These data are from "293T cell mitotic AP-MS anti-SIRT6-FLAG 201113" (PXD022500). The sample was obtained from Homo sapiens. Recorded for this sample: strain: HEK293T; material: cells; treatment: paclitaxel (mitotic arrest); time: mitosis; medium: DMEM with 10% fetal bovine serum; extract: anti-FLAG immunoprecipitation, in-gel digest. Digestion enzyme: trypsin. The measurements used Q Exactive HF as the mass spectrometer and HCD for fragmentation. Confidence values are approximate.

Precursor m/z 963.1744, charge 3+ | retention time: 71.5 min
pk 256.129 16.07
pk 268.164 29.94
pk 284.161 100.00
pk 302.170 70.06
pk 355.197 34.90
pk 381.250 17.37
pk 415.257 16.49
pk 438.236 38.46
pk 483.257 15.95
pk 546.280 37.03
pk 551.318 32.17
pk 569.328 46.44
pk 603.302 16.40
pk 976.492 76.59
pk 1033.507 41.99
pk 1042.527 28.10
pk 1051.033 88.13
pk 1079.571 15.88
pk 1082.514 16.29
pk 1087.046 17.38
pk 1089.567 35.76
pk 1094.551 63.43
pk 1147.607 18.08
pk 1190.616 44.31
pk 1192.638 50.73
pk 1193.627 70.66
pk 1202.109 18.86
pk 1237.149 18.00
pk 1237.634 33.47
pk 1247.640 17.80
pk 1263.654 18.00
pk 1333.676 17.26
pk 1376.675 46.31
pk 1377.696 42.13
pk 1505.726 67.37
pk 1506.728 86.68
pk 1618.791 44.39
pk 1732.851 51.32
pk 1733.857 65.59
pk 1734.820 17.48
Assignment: TSIIATISPASLNLEE[Carbamidomethyl]TLSTLEYAHR 25%; or TSIIATISPASLNLEETLSTLEYAH[Carbamidomethyl]R 10%
Too few site-determining ions to place the modification firmly.
Fragment assignments for the leading candidate: b3-H2O (284.161) | y18++ (1051.033) | y12 isotope (1506.728) | y8 (976.492) | b3 (302.170) | y12 (1505.726) | y14 isotope (1733.857) | y19++ (1094.551) | y14 (1732.851) | b6-H2O (569.328) | y11 (1376.675) | y13 (1618.791) | y10 (1190.616) | y4 (546.280) | y9 (1089.567) | y18-NH3++ (1042.527) | y22++ (1237.149) | b4 (415.257) | internal SPA (256.129) | internal PASLN (483.257)